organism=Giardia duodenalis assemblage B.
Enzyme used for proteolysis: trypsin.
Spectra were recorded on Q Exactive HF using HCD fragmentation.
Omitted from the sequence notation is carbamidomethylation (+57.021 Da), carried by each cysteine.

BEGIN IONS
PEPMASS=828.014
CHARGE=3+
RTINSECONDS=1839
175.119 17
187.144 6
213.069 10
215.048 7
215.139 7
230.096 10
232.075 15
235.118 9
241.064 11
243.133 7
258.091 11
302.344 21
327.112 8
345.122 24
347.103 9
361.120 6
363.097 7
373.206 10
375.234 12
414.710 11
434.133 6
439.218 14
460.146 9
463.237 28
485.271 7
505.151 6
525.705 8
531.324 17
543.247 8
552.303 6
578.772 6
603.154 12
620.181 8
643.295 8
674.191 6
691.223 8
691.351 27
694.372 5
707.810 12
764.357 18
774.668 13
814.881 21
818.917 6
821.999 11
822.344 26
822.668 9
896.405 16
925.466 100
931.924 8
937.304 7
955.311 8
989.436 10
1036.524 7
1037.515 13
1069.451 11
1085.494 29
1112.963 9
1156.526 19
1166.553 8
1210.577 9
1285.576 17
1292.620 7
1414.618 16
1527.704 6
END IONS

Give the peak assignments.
[(175.119, "y1 +R"), (375.234, "y3 +VT"), (531.324, "y5 +GV"), (691.351, "y6 +C"), (414.710, "y7++ +H"), (925.466, "y8 +P"), (463.237, "y8++"), (1085.494, "y9 +C"), (543.247, "y9++"), (1156.526, "y10 +A"), (578.772, "y10++"), (1285.576, "y11 +E"), (643.295, "y11++"), (1414.618, "y12 +E"), (707.810, "y12++"), (1527.704, "y13 +L"), (764.357, "y13++"), (814.881, "y14++ +T"), (896.405, "y15++ +Y"), (931.924, "y16++ +A"), (989.436, "y17++ +D"), (1069.451, "y18++ +C"), (1112.963, "y19++ +S"), (774.668, "y20+++ +P"), (258.091, "b2 +CP"), (345.122, "b3 +S"), (505.151, "b4 +C"), (620.181, "b5 +D"), (691.223, "b6 +A"), (955.311, "b8 +YT"), (327.112, "b3-H2O"), (937.304, "b8-H2O"), (230.096, "a2"), (821.999, "parent-H2O+++"), (822.344, "parent-NH3+++"), (187.144, "TL-CO internal"), (215.139, "TL internal"), (235.118, "PH internal"), (243.133, "LE internal"), (347.103, "CDA internal"), (363.097, "SCD internal"), (434.133, "SCDA internal"), (460.146, "PSCD internal")]

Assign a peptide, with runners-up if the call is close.
CPSCDAYTLEEACPHCGVVTR [firm, 99%]
Probably mixed in: ACEQEGDGLAAIYEK (2+, m/z 827.37): b2 232.075, b3 361.120, y3 439.218, y4 552.303, y6 694.372, y10 1036.524